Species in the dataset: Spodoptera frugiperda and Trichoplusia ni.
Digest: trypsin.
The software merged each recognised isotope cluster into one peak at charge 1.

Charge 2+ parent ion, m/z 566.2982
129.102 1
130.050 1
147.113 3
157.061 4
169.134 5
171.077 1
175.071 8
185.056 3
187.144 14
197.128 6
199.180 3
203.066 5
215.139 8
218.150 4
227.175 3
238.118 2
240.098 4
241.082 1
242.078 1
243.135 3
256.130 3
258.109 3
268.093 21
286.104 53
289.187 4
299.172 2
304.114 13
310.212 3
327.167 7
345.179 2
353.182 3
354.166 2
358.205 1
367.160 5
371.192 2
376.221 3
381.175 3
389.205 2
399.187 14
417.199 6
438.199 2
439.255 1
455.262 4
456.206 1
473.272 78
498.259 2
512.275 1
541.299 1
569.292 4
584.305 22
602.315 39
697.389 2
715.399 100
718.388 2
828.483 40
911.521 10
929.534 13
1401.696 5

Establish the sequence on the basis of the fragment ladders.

Given a precursor m/z of 566.2982 and a charge of 2+, the neutral mass equals 1130.582 Da.

y ladder, read from the C-terminal end, beginning with water plus a proton (19.018):
y1 147.113: +128.095 = K
y2 218.150: +71.037 = A
y3 289.187: +71.037 = A
y4 376.221: +87.034 = S
y5 473.272: +97.051 = P
y6 602.315: +129.043 = E
y7 715.399: +113.084 = L/I
y8 828.483: +113.084 = L/I
y9 929.534: +101.051 = T
Step from the final y ion to the whole peptide (MH+): 202.06 = perhaps D + S (order unknown)

Starting from a proton (1.007), the b series reads from the N-terminus:
b2 203.066: +202.059 = perhaps A + M, or D + S (order unknown)
b3 304.114: +101.048 = T
b4 417.199: +113.085 = L/I

Partial sequence: {202.059}TLLEPSAAK. L stands for leucine or isoleucine, which have the same mass.

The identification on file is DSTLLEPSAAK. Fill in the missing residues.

202.059 = DS (calculated 202.059)
Total: 1130.582 Da calculated, 1130.582 Da from the precursor.

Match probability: 99%
Identified fragments: 129.10 y1-H2O, 147.11 y1, 175.07 a2, 185.06 b2-H2O, 187.14 int. TL-CO, 197.13 int. TL-H2O, 199.18 int. LL-CO, 203.07 b2, 215.14 int. TL, 218.15 y2, 227.18 int. LL, 238.12 int. PSA-H2O, 243.14 int. LE, 256.13 int. PSA, 286.10 b3-H2O, 289.19 y3, 304.11 b3, 327.17 int. PSAA, 358.21 y7²⁺, 376.22 y4, 389.21 a4, 399.19 b4-H2O, 417.20 b4, 455.26 y5-H2O, 473.27 y5, 512.28 b5-H2O, 584.31 y6-H2O, 602.32 y6, 697.39 y7-H2O, 715.40 y7, 828.48 y8, 911.52 y9-H2O, 929.53 y9